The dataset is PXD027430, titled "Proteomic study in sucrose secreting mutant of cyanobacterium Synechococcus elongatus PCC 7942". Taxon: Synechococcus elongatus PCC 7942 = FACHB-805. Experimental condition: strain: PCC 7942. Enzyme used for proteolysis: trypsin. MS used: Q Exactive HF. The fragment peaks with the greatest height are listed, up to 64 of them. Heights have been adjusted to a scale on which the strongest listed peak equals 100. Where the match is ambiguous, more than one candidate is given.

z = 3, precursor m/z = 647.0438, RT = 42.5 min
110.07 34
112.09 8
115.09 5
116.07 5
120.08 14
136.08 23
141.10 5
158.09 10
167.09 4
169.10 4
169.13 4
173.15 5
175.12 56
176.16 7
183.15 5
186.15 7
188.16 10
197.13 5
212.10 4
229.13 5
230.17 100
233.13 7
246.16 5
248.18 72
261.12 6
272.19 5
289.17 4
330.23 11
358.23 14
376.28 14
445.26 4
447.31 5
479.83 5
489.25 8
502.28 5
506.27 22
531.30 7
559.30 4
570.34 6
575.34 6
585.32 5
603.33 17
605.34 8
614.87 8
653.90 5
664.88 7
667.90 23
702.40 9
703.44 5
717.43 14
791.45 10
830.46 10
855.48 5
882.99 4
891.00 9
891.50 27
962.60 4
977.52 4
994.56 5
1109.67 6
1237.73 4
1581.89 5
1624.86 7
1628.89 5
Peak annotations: {"y1 +R": 175.12, "y2 +A": 246.16, "y4 +PY": 506.27, "y5 +V": 605.34, "y6 +K[TMT6plex]": 962.60, "y7 +F": 1109.67, "y8 +Q": 1237.73, "y12": 1581.89, "y12^2": 791.45, "b1 +[TMT6plex]-Q": 358.23, "b2 +S": 445.26, "b3 +G": 502.28, "b4 +T": 603.33, "b5 +V": 702.40, "b6 +Q": 830.46, "b7 +F": 977.52, "b8^2 +K[TMT6plex]": 667.90, "b9^2 +V": 717.43, "y1-NH3": 158.09, "y2-NH3": 229.13, "y4-NH3": 489.25, "b4-H2O": 585.32, "a1": 330.23, "a4": 575.34, "int. VP-CO": 169.13, "int. VP": 197.13, "int. PY-CO": 233.13, "int. PY": 261.12, "imm(R-NH3)": 112.09, "imm(F)": 120.08, "imm(Y)": 136.08, "cleaved tag": 230.17}
Interpretation: [TMT6plex]-QSGTVQFK[TMT6plex]VPYAR - confident, 99%
Molecular formula: C83[13C]8H145N21[15N]2O23 | Precursor mass error: +0.2 ppm | Share of listed intensity explained: 58% | Bond coverage: 11 of 12 | Order not shown by the fragments: P10-Y11